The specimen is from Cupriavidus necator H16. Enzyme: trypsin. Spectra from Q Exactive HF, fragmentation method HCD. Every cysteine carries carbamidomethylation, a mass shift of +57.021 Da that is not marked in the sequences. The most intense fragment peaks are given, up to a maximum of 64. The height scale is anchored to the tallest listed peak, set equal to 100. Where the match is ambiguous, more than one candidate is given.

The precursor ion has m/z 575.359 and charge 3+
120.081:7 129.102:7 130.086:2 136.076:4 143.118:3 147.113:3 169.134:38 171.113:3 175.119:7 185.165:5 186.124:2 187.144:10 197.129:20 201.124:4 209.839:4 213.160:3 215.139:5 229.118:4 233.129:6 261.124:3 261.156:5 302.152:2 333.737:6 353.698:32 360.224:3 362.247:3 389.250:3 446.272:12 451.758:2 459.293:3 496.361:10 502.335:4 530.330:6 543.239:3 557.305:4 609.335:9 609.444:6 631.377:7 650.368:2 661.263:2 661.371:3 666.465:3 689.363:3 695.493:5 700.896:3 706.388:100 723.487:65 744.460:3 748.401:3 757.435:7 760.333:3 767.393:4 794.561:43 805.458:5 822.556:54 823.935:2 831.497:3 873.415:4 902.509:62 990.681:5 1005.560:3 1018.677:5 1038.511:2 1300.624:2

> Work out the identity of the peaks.
  175.119 y1
  446.272 y4
  609.335 y5
  706.388 y6
  353.698 y6++
  805.458 y7
  902.509 y8
  451.758 y8++
  496.361 b4
  609.444 b5
  666.465 b6
  333.737 b6++
  723.487 b7
  362.247 b7++
  822.556 b8
  1018.677 b10
  689.363 y6-NH3
  695.493 a7
  794.561 a8
  990.681 a10
  143.118 internal IG-CO
  169.134 internal VP-CO
  171.113 internal IG
  197.129 internal VP
  201.124 internal SL
  233.129 internal PY-CO
  261.124 internal PY
  136.076 imm(Y)

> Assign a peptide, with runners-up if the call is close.
RILLIGGVPVPYSLAR 0.99
Apparently also in the isolation window: VEGQELLVMREEDIMAVVNK, 4+, precursor 576.30. Ions: y1 147.113, b2 229.118, y2 261.156, y3 360.224, y4 459.293, y5 530.330, b5 543.239, y6 661.371